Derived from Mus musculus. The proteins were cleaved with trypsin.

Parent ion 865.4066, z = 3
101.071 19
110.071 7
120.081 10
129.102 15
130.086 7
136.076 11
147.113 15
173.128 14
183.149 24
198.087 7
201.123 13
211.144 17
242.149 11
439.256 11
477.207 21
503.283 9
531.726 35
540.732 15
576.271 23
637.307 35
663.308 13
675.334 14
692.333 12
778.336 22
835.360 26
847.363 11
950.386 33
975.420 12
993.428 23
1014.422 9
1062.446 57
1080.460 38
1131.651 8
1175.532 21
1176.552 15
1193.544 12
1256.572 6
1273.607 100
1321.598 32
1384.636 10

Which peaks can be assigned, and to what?
101.071 Q immonium; 110.071 H immonium; 129.102 y1-18; 130.086 y1-17; 147.113 y1; 173.128 SL-28 internal; 183.149 PL-28 internal; 201.123 SL internal; 211.144 PL internal; 242.149 LQ internal; 439.256 PLLD internal; 477.207 b4; 503.283 y4; 531.726 b10-18^2; 540.732 b10^2; 576.271 b5; 637.307 y11^2; 663.308 b6; 675.334 y6; 692.333 y12-18^2; 778.336 b7; 835.360 y7; 847.363 b8-18; 950.386 y8; 975.420 b9-18; 993.428 b9; 1062.446 b10-18; 1080.460 b10; 1175.532 b11-18; 1176.552 y10; 1193.544 b11; 1256.572 y11-17; 1273.607 y11; 1321.598 b12; 1384.636 y12-17

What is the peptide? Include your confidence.
[Gln->pyro-Glu]-QDLHVSDSQSLQPLLDC[Carbamidomethyl]GDNEIK (0.99)

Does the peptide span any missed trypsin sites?
Count: 0.

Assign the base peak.
What appears at m/z 1273.607 is y11, namely the last 11 residues (PLLDCGDNEIK), charge 1+.

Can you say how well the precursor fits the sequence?
By calculation the m/z is 865.4061, which means an error of +0.5 ppm.